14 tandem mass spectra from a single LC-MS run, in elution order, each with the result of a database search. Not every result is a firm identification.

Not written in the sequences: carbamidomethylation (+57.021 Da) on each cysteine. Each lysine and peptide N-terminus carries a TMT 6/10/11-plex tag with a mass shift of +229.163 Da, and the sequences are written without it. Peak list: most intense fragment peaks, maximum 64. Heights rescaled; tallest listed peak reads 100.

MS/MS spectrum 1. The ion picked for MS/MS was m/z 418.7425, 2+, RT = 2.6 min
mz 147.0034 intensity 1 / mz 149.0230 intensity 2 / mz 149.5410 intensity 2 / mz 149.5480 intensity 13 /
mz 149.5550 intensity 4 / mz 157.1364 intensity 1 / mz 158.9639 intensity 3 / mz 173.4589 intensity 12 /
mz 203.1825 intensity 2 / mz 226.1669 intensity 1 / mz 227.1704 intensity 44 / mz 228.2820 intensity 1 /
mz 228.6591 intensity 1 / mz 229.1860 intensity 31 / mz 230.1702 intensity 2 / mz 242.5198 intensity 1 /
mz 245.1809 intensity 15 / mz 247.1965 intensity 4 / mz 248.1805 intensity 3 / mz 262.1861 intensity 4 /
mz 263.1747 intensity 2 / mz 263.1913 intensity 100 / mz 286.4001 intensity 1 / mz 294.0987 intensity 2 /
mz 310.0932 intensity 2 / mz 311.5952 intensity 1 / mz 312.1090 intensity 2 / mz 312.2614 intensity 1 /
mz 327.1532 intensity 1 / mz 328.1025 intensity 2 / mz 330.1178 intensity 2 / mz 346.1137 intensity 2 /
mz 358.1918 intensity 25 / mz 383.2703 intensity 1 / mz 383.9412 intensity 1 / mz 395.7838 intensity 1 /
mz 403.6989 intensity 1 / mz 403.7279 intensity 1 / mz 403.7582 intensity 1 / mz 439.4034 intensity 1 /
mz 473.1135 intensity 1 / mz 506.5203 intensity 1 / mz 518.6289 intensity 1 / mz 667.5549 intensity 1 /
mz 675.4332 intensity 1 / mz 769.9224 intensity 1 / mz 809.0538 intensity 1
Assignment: unknown

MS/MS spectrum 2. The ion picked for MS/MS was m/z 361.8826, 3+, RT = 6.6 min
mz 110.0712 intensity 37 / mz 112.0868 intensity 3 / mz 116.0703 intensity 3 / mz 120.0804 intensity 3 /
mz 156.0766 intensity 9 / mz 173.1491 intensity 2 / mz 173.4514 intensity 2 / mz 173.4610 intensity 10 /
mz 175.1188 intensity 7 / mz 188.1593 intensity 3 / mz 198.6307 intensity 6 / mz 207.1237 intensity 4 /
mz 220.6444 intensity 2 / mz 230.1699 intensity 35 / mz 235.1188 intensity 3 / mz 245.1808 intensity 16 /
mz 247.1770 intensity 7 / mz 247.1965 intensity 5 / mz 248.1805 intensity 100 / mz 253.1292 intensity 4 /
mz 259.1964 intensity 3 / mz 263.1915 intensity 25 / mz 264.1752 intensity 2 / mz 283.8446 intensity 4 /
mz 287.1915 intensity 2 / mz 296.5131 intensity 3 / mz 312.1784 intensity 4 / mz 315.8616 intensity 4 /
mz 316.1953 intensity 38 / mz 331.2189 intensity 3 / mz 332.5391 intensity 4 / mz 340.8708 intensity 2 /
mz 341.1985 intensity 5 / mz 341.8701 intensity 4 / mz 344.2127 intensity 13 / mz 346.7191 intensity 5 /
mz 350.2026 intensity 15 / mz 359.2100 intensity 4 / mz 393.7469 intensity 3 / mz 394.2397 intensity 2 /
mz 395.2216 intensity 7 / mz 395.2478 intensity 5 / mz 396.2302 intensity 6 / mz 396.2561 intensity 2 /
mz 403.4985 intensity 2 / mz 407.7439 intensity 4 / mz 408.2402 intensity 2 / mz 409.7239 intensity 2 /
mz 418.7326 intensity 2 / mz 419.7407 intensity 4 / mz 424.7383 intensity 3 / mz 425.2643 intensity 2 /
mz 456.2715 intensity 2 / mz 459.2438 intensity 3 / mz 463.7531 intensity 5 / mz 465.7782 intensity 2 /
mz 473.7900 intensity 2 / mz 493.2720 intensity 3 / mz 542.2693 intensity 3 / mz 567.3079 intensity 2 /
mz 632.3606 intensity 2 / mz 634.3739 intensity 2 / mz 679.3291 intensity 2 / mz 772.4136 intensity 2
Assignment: unknown

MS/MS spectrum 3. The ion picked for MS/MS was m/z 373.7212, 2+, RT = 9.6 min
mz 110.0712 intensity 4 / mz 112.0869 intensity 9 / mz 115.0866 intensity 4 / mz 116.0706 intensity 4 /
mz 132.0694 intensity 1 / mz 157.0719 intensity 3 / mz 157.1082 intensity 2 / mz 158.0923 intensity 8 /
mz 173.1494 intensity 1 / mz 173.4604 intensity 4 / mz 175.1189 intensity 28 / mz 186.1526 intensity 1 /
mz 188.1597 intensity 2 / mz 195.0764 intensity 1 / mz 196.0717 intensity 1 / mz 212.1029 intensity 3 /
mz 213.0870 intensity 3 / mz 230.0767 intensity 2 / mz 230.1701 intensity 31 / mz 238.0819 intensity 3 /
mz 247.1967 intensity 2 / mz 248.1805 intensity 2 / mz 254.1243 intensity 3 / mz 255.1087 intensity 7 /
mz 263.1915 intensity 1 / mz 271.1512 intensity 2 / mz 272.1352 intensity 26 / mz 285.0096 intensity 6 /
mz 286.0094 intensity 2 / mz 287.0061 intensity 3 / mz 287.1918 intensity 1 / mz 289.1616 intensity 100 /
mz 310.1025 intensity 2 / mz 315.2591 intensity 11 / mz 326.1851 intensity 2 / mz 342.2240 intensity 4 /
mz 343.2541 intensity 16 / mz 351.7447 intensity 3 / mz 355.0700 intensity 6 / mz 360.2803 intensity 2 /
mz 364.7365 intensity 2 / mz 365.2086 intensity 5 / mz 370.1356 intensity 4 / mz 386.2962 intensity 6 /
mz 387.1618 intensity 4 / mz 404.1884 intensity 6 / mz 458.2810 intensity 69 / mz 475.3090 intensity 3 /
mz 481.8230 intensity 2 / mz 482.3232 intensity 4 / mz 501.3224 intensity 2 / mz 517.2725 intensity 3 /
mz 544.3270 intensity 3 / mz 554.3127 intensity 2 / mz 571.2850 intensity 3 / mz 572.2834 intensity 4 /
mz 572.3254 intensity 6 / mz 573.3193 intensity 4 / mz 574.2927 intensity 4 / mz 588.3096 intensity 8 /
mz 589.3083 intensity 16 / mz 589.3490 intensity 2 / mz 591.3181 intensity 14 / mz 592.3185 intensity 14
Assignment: no reliable match

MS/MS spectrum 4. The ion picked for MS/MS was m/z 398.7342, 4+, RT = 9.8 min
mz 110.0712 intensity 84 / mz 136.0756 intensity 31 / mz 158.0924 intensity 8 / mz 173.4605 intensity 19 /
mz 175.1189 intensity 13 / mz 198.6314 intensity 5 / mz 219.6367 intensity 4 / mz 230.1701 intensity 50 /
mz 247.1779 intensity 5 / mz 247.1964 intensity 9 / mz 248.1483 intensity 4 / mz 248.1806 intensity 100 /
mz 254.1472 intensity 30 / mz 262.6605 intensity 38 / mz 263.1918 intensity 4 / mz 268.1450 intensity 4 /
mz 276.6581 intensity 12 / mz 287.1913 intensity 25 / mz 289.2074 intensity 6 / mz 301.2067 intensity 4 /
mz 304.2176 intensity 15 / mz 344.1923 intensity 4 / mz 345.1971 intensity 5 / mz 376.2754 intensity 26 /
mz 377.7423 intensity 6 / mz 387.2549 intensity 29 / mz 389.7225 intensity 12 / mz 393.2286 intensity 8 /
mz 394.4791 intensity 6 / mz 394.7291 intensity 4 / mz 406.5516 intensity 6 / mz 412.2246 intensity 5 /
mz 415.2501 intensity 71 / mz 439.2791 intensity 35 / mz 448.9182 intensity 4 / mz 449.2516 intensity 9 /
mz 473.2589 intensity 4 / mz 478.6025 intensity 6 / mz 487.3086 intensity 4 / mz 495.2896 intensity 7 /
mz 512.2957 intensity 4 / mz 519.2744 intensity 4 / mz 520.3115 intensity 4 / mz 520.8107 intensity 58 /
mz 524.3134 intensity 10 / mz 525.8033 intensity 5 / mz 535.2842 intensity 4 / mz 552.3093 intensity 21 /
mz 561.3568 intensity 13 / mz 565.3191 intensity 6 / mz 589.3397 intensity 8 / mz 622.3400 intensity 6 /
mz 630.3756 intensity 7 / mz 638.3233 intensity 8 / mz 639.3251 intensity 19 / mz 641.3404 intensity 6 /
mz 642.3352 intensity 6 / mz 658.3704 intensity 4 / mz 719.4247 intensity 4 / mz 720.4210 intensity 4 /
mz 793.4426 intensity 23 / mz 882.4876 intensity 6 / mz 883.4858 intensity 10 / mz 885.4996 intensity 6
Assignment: not identified

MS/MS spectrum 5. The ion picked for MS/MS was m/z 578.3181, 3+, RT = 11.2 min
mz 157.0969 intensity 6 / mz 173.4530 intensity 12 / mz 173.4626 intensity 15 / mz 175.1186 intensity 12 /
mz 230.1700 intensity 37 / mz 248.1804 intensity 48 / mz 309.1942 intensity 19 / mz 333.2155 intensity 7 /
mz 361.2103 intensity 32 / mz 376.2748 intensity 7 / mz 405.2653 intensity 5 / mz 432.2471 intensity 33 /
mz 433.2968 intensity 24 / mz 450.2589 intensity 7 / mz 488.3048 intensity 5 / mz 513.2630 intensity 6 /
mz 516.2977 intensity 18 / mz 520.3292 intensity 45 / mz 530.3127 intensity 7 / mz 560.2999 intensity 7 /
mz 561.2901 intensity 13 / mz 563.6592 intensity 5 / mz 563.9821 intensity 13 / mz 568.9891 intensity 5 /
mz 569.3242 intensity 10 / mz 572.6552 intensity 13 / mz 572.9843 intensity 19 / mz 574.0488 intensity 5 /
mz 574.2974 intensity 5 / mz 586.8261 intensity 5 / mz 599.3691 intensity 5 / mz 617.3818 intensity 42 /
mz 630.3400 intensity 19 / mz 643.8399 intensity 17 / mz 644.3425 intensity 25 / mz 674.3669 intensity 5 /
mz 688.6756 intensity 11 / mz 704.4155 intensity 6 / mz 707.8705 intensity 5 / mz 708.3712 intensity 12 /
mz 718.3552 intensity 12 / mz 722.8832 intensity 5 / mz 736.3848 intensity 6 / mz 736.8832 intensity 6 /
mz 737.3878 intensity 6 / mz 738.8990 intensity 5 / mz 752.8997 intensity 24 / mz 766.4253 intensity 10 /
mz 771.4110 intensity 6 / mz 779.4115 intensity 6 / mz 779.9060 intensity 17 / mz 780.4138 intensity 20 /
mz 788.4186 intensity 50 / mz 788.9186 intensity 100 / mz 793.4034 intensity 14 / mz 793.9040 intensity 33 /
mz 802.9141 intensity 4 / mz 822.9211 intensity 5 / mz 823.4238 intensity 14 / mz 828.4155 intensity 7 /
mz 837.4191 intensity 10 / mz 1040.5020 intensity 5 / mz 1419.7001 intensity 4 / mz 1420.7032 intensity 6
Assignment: unidentified

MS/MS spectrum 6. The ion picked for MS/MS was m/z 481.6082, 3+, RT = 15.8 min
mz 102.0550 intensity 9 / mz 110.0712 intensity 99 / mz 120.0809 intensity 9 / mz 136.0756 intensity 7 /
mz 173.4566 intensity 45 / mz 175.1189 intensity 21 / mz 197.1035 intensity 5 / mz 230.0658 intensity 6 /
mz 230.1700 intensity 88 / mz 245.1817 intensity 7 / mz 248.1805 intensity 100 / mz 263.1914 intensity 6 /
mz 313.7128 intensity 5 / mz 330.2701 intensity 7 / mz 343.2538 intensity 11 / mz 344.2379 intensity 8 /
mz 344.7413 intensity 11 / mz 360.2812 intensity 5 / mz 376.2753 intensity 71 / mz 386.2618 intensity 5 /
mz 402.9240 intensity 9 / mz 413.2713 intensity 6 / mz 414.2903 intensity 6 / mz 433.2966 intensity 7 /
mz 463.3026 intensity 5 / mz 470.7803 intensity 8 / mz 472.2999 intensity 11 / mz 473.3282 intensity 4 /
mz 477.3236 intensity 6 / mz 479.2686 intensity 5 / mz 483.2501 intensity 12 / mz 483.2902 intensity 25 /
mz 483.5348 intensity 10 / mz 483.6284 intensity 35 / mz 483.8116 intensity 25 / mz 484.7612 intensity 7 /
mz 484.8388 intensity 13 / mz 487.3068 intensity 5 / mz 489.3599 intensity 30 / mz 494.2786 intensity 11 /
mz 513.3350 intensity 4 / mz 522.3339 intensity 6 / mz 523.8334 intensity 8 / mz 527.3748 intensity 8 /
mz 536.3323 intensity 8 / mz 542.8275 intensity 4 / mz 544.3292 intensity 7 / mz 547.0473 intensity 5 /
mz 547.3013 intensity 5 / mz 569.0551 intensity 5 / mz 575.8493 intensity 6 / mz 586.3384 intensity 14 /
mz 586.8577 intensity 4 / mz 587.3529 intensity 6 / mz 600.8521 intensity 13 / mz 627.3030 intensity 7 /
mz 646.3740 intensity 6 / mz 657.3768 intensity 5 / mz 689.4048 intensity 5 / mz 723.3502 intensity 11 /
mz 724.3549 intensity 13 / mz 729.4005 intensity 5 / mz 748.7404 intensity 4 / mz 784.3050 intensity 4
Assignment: unassigned

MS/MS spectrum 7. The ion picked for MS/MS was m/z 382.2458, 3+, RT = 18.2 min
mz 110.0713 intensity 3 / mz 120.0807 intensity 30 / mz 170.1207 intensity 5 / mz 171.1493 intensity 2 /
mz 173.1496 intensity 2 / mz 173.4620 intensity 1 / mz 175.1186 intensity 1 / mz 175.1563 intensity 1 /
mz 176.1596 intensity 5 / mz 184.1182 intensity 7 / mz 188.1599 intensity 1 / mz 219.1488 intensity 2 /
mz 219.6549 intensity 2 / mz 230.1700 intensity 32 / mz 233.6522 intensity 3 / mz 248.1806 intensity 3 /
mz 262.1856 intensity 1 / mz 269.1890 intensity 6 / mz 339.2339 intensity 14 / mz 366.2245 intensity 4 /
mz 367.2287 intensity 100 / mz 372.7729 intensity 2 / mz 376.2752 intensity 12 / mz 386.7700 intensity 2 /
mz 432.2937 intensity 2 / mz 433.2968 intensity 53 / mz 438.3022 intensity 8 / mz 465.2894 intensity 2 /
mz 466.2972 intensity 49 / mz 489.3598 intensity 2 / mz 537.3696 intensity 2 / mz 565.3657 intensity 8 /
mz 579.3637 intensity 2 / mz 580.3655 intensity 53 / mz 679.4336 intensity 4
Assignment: unknown

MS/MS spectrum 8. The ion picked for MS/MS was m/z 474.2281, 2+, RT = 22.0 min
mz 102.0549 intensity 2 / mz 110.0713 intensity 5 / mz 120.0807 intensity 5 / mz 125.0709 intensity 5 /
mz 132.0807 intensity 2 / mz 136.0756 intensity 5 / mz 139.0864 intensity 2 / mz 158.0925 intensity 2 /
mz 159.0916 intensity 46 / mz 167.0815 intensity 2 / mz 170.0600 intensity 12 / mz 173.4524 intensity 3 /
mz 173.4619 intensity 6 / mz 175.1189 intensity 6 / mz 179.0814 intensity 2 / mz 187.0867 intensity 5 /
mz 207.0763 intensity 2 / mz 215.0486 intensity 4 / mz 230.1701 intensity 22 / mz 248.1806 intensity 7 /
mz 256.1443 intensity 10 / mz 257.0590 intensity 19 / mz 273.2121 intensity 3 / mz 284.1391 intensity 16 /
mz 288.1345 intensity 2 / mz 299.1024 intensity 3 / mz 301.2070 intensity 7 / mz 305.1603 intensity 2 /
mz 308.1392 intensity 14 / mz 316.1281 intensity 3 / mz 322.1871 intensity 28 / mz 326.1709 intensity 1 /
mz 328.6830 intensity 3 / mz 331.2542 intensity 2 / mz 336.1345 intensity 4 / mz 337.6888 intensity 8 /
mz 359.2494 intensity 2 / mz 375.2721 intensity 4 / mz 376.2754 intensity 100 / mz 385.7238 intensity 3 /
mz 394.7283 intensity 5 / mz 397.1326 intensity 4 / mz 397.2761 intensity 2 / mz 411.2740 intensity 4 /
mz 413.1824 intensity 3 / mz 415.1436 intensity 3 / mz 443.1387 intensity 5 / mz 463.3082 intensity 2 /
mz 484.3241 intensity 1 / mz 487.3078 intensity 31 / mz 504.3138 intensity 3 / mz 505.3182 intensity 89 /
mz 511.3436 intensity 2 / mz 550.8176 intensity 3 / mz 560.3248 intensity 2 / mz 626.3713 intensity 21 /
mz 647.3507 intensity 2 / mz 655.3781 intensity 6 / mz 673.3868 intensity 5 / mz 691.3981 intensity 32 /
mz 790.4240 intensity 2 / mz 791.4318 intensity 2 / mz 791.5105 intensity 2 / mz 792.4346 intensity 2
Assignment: no peptide assigned

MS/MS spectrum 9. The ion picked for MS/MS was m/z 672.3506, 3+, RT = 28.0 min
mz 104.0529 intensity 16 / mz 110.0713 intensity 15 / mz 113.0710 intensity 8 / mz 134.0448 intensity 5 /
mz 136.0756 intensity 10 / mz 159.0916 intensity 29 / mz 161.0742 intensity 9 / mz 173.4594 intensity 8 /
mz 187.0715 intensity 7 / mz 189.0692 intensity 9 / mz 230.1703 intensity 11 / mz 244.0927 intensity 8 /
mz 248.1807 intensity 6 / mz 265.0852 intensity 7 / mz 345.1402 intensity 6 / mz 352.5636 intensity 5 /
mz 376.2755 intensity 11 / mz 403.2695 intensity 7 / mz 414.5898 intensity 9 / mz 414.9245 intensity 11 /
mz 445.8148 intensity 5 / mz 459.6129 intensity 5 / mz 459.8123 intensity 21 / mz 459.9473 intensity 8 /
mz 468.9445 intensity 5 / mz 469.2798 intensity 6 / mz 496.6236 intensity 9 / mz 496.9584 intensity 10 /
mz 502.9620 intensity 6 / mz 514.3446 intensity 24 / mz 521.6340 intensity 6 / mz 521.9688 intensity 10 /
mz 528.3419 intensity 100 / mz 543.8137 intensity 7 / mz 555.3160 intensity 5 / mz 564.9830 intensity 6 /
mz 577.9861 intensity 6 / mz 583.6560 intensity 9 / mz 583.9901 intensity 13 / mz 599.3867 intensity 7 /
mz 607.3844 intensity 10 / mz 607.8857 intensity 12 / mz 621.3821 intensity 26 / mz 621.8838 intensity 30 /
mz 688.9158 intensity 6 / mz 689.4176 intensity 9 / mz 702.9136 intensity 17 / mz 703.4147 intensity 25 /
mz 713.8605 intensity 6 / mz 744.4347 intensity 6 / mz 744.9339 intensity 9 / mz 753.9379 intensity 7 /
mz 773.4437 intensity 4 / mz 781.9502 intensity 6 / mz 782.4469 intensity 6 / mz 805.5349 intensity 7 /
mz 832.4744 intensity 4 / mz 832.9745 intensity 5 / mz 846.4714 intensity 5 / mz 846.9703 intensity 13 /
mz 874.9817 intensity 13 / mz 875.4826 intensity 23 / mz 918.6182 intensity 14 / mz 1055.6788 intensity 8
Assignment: no peptide assigned

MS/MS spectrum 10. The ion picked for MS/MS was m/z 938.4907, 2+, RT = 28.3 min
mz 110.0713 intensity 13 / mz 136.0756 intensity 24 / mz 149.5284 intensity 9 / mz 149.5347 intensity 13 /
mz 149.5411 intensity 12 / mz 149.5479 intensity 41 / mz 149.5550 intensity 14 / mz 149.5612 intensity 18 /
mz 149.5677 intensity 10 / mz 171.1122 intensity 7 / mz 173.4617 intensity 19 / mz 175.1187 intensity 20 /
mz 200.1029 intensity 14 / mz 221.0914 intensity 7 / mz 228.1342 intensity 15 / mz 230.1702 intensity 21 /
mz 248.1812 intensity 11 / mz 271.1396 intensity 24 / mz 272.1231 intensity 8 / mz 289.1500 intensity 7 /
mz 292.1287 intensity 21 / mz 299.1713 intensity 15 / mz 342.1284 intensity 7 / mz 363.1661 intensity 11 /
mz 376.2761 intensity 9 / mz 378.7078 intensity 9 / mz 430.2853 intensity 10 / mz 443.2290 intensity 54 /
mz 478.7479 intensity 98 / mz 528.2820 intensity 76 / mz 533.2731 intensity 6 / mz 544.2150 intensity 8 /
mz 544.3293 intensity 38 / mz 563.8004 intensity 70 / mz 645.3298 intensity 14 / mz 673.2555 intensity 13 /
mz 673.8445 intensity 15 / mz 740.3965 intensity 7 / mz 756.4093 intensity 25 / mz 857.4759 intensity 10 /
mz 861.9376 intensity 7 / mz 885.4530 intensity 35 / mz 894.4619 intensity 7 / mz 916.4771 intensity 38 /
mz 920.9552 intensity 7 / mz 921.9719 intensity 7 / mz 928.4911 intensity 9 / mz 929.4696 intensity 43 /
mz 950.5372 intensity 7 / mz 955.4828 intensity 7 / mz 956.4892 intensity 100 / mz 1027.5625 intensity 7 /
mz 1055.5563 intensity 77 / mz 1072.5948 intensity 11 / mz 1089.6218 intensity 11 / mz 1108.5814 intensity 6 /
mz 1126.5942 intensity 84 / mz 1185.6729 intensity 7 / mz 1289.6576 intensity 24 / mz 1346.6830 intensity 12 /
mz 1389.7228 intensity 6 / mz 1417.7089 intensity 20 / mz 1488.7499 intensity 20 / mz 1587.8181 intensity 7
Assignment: unassigned

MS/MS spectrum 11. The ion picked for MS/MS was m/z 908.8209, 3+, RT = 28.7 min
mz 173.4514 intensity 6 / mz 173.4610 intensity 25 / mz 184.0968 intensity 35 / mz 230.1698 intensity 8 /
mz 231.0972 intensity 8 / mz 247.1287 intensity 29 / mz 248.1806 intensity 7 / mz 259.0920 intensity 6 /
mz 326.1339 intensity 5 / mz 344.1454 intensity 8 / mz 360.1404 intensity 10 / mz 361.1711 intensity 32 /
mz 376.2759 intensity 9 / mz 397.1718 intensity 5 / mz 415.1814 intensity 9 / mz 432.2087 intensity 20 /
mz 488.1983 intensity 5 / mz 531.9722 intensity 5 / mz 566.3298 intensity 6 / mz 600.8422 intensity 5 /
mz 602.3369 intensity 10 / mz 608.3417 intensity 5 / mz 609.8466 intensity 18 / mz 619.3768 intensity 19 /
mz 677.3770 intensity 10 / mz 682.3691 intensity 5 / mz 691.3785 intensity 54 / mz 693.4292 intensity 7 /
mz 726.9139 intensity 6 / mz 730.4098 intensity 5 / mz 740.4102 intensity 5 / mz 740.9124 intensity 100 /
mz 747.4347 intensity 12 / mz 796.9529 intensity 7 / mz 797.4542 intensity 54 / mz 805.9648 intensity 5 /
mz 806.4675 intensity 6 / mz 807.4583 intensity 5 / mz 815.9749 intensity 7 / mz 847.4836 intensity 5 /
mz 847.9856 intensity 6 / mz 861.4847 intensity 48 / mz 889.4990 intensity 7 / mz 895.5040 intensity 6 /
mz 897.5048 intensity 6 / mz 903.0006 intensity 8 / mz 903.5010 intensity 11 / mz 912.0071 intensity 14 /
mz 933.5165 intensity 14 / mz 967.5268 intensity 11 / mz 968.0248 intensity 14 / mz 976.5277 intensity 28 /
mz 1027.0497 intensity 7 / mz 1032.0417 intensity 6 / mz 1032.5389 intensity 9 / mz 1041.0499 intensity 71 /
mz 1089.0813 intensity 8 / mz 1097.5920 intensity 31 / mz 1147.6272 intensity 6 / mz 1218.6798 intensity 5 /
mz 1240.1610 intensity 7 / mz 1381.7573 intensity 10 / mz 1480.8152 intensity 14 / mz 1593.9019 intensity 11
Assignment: unidentified

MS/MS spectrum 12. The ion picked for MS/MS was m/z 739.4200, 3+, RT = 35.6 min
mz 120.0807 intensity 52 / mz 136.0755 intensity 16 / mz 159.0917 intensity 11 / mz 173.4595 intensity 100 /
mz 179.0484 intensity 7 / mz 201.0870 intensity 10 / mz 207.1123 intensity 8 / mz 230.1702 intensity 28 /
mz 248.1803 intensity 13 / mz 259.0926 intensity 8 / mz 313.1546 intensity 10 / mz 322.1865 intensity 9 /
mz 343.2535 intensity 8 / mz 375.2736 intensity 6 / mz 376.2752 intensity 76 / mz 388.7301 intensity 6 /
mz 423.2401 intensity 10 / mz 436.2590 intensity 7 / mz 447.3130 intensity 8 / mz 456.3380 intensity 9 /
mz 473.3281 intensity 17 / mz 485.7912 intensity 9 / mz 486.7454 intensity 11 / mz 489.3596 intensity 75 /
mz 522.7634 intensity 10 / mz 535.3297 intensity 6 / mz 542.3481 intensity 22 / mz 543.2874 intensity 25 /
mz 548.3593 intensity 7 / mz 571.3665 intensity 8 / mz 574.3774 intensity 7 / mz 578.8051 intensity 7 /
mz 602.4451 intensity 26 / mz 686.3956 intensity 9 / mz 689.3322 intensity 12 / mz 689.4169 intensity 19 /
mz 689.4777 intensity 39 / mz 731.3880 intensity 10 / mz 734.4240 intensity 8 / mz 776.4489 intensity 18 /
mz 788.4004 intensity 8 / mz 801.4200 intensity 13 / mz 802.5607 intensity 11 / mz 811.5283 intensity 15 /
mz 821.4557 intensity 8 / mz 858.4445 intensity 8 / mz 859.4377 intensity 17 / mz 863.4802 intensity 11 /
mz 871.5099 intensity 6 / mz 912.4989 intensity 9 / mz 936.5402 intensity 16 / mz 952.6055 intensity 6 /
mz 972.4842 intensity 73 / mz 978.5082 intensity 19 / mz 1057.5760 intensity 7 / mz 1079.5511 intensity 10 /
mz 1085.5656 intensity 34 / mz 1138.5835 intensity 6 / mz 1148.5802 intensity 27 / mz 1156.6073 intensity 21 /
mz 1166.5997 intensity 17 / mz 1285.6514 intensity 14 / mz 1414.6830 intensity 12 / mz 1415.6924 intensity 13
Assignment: no reliable match
Part of the spectrum fits: LAGAFSSDTSFF, 2+, precursor 739.87. Ions: y2 313.15, b4 542.35, b5 689.42, b6 776.45, b7 863.48, b8 978.51, b9 1079.55

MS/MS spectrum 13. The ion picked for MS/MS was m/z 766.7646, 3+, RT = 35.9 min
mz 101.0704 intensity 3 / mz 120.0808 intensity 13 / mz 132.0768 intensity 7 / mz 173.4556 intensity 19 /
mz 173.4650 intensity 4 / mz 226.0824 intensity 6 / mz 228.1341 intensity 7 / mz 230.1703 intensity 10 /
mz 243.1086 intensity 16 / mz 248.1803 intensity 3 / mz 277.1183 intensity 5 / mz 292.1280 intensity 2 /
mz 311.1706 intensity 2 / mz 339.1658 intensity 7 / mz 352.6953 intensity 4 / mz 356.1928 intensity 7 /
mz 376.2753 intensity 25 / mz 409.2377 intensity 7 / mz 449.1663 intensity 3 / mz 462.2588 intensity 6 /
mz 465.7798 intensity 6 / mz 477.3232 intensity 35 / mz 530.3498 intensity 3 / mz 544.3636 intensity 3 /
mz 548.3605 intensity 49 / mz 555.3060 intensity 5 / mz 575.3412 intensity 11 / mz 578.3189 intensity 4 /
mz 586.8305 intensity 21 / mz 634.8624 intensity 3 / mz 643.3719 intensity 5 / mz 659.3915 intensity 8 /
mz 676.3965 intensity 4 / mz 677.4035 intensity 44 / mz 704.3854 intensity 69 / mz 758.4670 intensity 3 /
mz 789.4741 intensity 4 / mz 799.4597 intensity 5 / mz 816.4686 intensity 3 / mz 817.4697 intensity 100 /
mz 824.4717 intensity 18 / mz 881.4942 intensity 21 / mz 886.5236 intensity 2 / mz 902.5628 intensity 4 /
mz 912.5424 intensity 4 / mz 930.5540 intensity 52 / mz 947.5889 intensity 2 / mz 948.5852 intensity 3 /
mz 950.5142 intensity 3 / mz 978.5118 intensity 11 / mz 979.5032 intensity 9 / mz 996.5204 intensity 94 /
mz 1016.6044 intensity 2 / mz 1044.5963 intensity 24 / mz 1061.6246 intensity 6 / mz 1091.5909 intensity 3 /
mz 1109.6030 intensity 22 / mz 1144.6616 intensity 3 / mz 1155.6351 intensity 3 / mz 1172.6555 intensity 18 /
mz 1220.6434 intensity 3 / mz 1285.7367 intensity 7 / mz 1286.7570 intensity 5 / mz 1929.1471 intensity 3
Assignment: unidentified

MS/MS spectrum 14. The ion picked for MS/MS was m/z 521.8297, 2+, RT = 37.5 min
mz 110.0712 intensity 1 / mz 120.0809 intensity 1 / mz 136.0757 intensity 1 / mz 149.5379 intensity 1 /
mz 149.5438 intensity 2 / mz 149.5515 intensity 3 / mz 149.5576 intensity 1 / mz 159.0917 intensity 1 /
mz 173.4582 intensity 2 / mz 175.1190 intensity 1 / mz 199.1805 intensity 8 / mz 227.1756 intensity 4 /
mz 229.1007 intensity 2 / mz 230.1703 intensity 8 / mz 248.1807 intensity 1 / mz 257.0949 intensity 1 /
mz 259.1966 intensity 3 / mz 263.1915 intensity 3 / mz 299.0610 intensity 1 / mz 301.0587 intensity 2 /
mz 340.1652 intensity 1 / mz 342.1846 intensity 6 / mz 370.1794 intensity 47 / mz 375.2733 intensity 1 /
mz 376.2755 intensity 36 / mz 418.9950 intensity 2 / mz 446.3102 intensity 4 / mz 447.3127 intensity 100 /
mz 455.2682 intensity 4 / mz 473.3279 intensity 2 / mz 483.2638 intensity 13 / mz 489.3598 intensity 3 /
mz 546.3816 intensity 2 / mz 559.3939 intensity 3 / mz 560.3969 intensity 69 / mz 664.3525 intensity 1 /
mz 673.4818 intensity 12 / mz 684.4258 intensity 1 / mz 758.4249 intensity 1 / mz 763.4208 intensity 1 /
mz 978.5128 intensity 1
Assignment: no confident match

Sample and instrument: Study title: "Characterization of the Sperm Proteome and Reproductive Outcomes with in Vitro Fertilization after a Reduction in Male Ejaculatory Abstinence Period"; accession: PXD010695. Sample origin: Homo sapiens. Experimental condition: material: sperm from semen; clinical group: normal. Digestion protease: trypsin. How were the spectra acquired? On Orbitrap Fusion, using HCD.